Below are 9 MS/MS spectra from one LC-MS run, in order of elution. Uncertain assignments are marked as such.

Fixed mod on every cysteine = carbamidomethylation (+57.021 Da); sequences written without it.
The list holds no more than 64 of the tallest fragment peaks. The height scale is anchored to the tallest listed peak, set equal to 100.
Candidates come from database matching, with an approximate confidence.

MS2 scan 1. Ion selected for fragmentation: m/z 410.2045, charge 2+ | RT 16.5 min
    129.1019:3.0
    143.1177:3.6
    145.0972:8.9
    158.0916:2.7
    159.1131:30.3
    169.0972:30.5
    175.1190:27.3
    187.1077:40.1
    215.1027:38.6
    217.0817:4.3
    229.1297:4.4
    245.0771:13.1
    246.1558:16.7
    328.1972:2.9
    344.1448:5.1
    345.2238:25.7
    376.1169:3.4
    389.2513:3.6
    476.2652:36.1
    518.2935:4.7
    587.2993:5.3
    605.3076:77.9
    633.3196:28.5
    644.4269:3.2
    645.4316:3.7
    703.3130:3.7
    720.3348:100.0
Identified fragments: 175.1190 [y1] | 246.1558 [y2] | 345.2238 [y3] | 476.2652 [y4] | 605.3076 [y5] | 720.3348 [y6] | 215.1027 [b2] | 344.1448 [b3] | 158.0916 [y1-NH3] | 229.1297 [y2-NH3] | 328.1972 [y3-NH3] | 587.2993 [y5-H2O] | 703.3130 [y6-NH3] | 187.1077 [a2] | 217.0817 [int DE-CO] | 245.0771 [int DE] | 376.1169 [int DEM]
Call: VDEMVAR [99%]

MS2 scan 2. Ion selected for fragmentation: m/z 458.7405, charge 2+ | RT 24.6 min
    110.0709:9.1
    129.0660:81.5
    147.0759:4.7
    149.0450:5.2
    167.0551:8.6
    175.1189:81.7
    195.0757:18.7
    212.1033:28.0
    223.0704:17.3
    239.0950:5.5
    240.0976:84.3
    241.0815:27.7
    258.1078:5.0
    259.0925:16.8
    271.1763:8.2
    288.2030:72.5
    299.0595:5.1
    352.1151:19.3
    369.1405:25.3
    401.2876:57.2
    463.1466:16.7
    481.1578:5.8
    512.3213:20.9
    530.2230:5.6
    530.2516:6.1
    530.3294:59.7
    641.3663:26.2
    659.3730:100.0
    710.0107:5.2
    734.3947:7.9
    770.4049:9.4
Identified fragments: 175.1189 [y1] | 288.2030 [y2] | 401.2876 [y3] | 530.3294 [y4] | 659.3730 [y5] | 258.1078 [b2] | 271.1763 [y2-NH3] | 512.3213 [y4-H2O] | 641.3663 [y5-H2O] | 770.4049 [y6-NH3] | 240.0976 [b2-H2O] | 241.0815 [b2-NH3] | 369.1405 [b3-H2O] | 259.0925 [int EE]
Call: EQEELLR [99%]

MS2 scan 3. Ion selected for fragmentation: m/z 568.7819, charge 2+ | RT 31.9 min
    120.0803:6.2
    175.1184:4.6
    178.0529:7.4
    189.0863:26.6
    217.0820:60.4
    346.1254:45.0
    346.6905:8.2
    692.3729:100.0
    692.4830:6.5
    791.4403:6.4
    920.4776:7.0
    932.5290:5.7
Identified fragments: 175.1184 [y1] | 692.3729 [y6] | 346.6905 [y6(2+)] | 791.4403 [y7] | 920.4776 [y8] | 217.0820 [b2] | 346.1254 [b3] | 189.0863 [a2]
Call: SEEVPYAVSR [80%]; or none of these [20%]

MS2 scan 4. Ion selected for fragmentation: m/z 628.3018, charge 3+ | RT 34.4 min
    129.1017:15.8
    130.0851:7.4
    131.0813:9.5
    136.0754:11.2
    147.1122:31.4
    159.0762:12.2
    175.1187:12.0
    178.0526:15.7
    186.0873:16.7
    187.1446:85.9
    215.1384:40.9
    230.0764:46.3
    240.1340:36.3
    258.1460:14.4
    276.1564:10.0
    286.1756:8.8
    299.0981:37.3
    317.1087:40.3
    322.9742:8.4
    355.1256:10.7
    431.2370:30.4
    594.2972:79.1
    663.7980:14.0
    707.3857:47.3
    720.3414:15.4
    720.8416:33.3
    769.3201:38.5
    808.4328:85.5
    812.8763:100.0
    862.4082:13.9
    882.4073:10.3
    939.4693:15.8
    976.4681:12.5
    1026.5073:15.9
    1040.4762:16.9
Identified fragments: 147.1122 [y1] | 276.1564 [y2] | 663.7980 [y11(2+)] | 720.3414 [y12(2+)] | 812.8763 [y14(2+)] | 862.4082 [y15(2+)] | 159.0762 [b2] | 258.1460 [b3] | 129.1017 [y1-H2O] | 130.0851 [y1-NH3] | 240.1340 [b3-H2O] | 131.0813 [a2] | 136.0754 [imm(Y)] | 720.8416 [y12(2+) 13C]
Call: GTVGQLDDGREEVSYEK picked at isotope +1 [90%]

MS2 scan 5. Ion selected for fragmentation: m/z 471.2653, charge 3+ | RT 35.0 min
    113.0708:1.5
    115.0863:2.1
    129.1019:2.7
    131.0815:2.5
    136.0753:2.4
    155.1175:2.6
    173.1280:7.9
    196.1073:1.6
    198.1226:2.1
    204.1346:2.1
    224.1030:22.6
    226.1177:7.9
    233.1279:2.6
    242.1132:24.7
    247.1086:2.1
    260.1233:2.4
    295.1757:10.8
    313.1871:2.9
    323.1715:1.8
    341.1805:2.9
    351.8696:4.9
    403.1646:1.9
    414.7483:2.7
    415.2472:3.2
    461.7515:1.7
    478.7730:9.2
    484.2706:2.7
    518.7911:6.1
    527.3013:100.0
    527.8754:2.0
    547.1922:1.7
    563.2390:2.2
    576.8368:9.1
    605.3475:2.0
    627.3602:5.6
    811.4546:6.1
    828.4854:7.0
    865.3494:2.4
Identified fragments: 828.4854 [y7] | 414.7483 [y7(2+)] | 478.7730 [y8(2+)] | 527.3013 [y9(2+)] | 576.8368 [y10(2+)] | 627.3602 [y11(2+)] | 260.1233 [b3] | 811.4546 [y7-NH3] | 518.7911 [y9-NH3(2+)] | 242.1132 [b3-H2O] | 341.1805 [b4-H2O] | 131.0815 [a2] | 198.1226 [int PQ-CO] | 226.1177 [int PQ]
Call: GTTVPQGPFVRPR [90%]

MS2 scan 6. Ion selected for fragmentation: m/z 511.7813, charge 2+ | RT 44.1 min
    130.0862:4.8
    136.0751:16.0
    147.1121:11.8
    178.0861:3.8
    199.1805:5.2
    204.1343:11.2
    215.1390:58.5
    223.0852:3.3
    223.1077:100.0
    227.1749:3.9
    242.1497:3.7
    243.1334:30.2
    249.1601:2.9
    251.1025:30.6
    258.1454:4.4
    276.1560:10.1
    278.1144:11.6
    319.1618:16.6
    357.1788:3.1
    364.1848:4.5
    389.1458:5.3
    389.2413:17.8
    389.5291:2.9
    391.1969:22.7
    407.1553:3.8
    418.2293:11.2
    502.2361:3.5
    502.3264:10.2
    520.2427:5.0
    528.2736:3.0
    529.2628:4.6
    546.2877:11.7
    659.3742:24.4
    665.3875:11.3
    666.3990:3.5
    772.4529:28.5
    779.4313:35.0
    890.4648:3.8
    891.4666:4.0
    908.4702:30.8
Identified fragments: 147.1121 [y1] | 276.1560 [y2] | 389.2413 [y3] | 502.3264 [y4] | 665.3875 [y5] | 779.4313 [y6] | 908.4702 [y7] | 243.1334 [b2] | 357.1788 [b3] | 520.2427 [b4] | 130.0862 [y1-NH3] | 258.1454 [y2-H2O] | 890.4648 [y7-H2O] | 502.2361 [b4-H2O] | 215.1390 [a2] | 199.1805 [int LL-CO] | 227.1749 [int LL] | 278.1144 [int NY] | 389.1458 [int ENY-H2O] | 391.1969 [int NYL] | 407.1553 [int ENY] | 136.0751 [imm(Y)] | 891.4666 [y7-H2O 13C]
Call: IENYLLEK picked at isotope +1 [99%]

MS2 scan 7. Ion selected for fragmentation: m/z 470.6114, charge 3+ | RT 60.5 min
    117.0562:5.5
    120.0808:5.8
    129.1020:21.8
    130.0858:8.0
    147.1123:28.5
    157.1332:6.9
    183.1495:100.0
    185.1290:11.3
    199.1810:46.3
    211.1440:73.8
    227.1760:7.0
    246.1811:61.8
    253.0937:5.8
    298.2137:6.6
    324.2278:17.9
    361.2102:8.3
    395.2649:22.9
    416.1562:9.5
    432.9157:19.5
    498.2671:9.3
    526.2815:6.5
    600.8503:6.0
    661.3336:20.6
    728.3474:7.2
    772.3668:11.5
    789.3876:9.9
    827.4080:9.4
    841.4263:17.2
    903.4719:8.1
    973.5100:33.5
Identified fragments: 147.1123 [y1] | 246.1811 [y2] | 361.2102 [y3] | 498.2671 [y4] | 661.3336 [y5] | 789.3876 [y6] | 973.5100 [y8] | 432.9157 [y11(3+)] | 211.1440 [b2] | 324.2278 [b3] | 129.1020 [y1-H2O] | 130.0858 [y1-NH3] | 772.3668 [y6-NH3] | 183.1495 [a2] | 157.1332 [int IA-CO] | 185.1290 [int IA] | 199.1810 [int LI-CO] | 227.1760 [int LI] | 253.0937 [int HD] | 298.2137 [int LIA] | 395.2649 [int PLIA] | 416.1562 [int YHD]
Call: LPLIALQYHDVK [99%]

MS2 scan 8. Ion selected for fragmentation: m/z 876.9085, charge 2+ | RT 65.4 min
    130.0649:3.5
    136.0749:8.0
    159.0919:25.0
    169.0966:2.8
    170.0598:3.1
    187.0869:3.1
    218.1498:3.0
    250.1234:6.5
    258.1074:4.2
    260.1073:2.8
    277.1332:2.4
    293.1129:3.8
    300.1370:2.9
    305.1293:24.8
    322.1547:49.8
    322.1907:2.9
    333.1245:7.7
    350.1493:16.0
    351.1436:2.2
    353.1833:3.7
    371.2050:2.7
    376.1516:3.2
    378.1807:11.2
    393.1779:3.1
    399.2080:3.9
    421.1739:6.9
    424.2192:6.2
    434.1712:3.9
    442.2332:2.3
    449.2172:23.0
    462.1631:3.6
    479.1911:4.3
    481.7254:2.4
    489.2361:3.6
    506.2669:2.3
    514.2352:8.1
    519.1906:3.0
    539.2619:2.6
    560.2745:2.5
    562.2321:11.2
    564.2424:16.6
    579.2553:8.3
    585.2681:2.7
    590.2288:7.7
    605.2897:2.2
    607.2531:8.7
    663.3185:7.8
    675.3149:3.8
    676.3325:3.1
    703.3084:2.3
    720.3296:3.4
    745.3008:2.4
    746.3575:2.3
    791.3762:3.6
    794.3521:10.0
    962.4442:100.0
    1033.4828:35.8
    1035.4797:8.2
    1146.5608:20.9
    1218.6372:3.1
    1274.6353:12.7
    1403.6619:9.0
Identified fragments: nothing assigned
Call: unidentified

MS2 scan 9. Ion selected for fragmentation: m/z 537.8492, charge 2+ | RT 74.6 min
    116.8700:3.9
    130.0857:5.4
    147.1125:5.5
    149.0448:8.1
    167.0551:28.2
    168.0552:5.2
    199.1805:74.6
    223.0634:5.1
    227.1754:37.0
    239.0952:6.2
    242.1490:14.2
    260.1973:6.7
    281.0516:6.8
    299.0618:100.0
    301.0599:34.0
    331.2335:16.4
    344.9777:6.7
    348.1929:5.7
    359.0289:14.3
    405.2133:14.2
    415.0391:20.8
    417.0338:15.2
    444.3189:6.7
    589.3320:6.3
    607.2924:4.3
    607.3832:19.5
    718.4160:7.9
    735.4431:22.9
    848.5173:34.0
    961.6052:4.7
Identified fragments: 147.1125 [y1] | 260.1973 [y2] | 331.2335 [y3] | 444.3189 [y4] | 607.3832 [y5] | 735.4431 [y6] | 848.5173 [y7] | 961.6052 [y8] | 227.1754 [b2] | 130.0857 [y1-NH3] | 718.4160 [y6-NH3] | 199.1805 [a2] | 242.1490 [int LQ] | 348.1929 [int YLA] | 405.2133 [int LQY]
Call: LLLQYLALK [99%]

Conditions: The sample: organism: Medusavirus; material: purified virus particles; extract: whole virion proteins, tryptic digest; genome: AP018495. Cleavage enzyme: trypsin. Tandem mass spectra were obtained on Q Exactive Plus.